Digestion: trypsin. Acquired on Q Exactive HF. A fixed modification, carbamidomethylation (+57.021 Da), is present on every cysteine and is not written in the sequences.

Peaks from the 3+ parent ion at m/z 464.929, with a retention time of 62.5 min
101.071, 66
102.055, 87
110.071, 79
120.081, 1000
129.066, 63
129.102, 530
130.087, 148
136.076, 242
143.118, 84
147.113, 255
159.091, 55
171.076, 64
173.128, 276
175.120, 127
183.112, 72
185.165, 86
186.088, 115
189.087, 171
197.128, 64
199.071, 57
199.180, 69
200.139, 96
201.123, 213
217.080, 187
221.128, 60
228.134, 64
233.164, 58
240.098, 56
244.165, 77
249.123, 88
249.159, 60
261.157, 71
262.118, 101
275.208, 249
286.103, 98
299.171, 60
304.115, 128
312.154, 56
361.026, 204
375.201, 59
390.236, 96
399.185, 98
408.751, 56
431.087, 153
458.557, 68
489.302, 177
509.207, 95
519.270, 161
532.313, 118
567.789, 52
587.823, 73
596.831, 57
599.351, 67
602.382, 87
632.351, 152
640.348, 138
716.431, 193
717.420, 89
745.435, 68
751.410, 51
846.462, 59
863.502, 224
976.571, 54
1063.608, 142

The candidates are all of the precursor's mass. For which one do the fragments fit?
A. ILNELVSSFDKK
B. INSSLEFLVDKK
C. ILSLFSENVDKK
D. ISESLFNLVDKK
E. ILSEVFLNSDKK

Answer: D, ISESLFNLVDKK. Matched b and y ions stand at 4 for A, 7 for B, 5 for C, 13 for D and 4 for E.

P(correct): 99%
What each peak is: {"120.08": "F immonium", "129.10": "y1-H2O", "173.13": "a2", "147.11": "y1", "275.21": "y2", "863.50": "y7", "201.12": "b2", "716.43": "y6", "217.08": "int. SE", "489.30": "y4", "189.09": "int. SE-CO", "130.09": "y1-NH3", "1063.61": "y9", "640.35": "y11++", "304.12": "int. SES", "532.31": "y9++", "262.12": "int. FN", "286.10": "int. SES-H2O", "399.19": "b4-H2O", "200.14": "int. NL-CO", "390.24": "y3", "102.06": "E immonium", "602.38": "y5", "587.82": "y10-H2O++", "183.11": "b2-H2O", "261.16": "int. LF", "228.13": "int. NL", "375.20": "int. LFN", "846.46": "y7-NH3", "233.16": "int. LF-CO", "199.07": "int. SE-H2O", "596.83": "y10++", "312.15": "b3-H2O", "976.57": "y8"}